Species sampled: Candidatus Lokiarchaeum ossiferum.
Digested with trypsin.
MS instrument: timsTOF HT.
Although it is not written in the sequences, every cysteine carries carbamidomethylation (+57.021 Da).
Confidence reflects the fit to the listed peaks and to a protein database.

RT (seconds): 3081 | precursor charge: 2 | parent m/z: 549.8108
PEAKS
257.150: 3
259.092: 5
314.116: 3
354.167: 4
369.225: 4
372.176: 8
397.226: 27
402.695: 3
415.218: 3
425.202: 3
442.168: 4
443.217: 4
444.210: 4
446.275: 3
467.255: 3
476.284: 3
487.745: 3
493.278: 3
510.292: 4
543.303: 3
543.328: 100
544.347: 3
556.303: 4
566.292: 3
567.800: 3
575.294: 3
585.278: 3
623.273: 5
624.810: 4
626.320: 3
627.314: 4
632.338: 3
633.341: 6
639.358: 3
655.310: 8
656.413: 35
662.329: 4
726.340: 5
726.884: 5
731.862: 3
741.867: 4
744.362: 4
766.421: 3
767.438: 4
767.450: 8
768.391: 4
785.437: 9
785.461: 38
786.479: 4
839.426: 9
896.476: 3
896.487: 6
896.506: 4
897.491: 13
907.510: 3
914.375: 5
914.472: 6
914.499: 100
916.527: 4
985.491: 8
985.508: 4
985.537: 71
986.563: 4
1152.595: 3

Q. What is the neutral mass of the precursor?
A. From (m/z − 1.00728) × 2 we get 1097.607 Da.

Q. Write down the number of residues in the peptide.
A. 9 residues in total.

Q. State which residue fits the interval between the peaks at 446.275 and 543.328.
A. Taking the difference yields 97.053, in agreement with proline (P), residue mass 97.053.

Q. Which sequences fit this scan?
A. LAEELPWLK
Conf.: near certain, 99%
Other possibilities: none found

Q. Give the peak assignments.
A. int(EE) at 259.092, int(EEL-H2O) at 354.167, int(EEL) at 372.176, int(LPW) at 397.226, a4+ at 415.218, b4-H2O+ at 425.202, b4+ at 443.217, y3+ at 446.275, y8++ at 493.278, y4+ at 543.328, b5+ at 556.303, y5+ at 656.413, y6-H2O+ at 767.450, y6+ at 785.461, b7+ at 839.426, y7-H2O+ at 896.487, y7+ at 914.499, y8+ at 985.537

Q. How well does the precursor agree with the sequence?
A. Using the theoretical m/z of 549.8133, one obtains an error of -4.6 ppm.